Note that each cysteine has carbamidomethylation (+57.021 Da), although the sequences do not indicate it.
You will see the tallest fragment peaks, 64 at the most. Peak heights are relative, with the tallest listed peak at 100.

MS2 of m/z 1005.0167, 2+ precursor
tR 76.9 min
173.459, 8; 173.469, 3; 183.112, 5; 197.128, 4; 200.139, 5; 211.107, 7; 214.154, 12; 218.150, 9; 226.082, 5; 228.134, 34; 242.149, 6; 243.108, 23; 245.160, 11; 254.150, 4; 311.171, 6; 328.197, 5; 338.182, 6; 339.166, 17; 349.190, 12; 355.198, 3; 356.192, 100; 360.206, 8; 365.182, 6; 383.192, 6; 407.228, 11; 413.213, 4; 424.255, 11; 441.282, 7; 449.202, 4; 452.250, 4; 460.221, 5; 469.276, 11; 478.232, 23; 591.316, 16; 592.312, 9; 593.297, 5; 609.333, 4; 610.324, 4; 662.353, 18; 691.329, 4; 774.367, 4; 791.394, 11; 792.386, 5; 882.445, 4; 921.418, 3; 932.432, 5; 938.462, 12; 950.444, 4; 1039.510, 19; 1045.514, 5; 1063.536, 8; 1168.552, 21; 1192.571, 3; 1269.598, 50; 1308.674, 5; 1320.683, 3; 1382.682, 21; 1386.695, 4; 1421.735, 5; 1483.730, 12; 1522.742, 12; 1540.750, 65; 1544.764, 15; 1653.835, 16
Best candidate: LNQIGTLTETFEAIEMAK
P(correct): 0.95
Also possible: INQIGTLTETFEAIEMAK (0.05)
Modified residues: none | Cleavages seen: 15 of 17 | Neutral mass: 2008.019 Da | Residues the ladder does not order: L1-N2, A17-K18
Matched peaks (top candidate): 200.139 -> a2, 211.107 -> b2-NH3, 214.154 -> internal QI-CO, 218.150 -> y2, 228.134 -> b2, 242.149 -> internal QI, 243.108 -> internal NQ, 328.197 -> a3, 338.182 -> b3-H2O, 339.166 -> b3-NH3, 349.190 -> y3, 356.192 -> b3, 413.213 -> internal NQIG, 441.282 -> a4, 449.202 -> internal TFEA, 452.250 -> b4-NH3, 460.221 -> y4-H2O, 469.276 -> b4, 478.232 -> y4, 591.316 -> y5, 609.333 -> b6-H2O, 662.353 -> y6, 774.367 -> y7-NH3, 791.394 -> y7, 882.445 -> y16-H2O++, 938.462 -> y8, 1039.510 -> y9, 1168.552 -> y10, 1269.598 -> y11, 1382.682 -> y12, 1483.730 -> y13, 1522.742 -> y14-H2O, 1540.750 -> y14, 1653.835 -> y15

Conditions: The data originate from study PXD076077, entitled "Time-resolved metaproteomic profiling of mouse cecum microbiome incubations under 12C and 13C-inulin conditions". Mouse cecal microbial communities were incubated anaerobically in diluted medium with inulin, either unlabeled or uniformly 13C-labeled, to trace substrate assimilation into proteins by proteomic stable isotope probing. Samples were taken over a 24-hour time course (0–24 h) with biological replicates and analysed by label-free metaproteomics. Protease for the digest: trypsin. Instrument: Orbitrap Fusion (fragmentation by HCD).